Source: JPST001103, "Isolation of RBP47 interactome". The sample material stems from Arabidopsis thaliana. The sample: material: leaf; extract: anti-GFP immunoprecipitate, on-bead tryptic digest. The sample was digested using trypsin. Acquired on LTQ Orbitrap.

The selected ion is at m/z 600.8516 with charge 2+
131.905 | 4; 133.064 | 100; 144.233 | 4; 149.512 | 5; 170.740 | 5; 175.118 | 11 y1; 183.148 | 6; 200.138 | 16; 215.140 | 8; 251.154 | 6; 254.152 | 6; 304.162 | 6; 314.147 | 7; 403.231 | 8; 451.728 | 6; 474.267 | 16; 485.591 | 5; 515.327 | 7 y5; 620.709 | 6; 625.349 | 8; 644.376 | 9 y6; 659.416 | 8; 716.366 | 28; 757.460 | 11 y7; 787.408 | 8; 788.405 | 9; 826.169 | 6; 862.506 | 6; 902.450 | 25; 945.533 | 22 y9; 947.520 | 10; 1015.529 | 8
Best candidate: AAISTLEVLAGR (highly likely)
Mods: none
Elemental formula: C52H93N15O17
Monoisotopic mass: 1199.6874 Da
Error: +1.0 ppm
Intensity explained: 15%
Observed mass: 1199.689 Da